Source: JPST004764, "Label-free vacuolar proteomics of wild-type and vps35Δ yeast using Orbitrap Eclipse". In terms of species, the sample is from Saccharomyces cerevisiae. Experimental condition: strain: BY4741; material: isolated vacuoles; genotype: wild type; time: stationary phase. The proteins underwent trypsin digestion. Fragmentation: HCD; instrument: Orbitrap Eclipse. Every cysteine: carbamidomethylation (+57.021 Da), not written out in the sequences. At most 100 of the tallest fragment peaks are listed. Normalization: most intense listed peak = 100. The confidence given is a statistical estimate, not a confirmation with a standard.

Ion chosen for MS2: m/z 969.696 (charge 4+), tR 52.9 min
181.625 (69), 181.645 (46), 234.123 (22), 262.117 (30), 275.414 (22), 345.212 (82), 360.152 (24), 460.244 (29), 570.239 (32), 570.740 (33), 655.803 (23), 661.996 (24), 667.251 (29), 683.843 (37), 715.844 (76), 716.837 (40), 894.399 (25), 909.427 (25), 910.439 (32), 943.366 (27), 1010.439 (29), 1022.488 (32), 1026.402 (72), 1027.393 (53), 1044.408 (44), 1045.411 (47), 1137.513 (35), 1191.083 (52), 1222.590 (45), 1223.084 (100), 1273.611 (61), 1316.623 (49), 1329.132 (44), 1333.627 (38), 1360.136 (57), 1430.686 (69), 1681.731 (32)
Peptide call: NFM[Oxidation]GNSFETISSTGSNAAIIHYSPPVENSSM[Oxidation]IDPTK
Conf.: 0.90
Modifications: oxidation on M3 and oxidation on M31
Chemical formula: C166H255N43O60S2
Bonds covered: 14 of 35
Source protein: Putative Xaa-Pro aminopeptidase FRA1 (FRA1, Q07825)
Location: 511-546
Taxon: Saccharomyces cerevisiae
Neutral mass: 3874.755 Da
Residues whose order the peaks leave open: N1-F2, M3-S6, F7-E8, S12-T13, G14-A18, H21-S23, P25-V26, E27-I32, P34-K36
Peak assignments: a2 at 234.123, b2 at 262.117, y3 at 345.212, int. TGSN at 360.152, y4 at 460.244, b6 at 667.251, y13-CH4SO(2+) at 683.843, y13(2+) at 715.844, y16(2+) at 909.427, b8 at 943.366, y18(2+) at 1022.488, b9-H2O at 1026.402, b9-NH3 at 1027.393, b9 at 1044.408, b9 13C at 1045.411, y10 at 1137.513, y23(2+) at 1222.590, y23(2+) 13C at 1223.084, y25(2+) at 1316.623, y12 at 1333.627, y26(2+) at 1360.136, y13 at 1430.686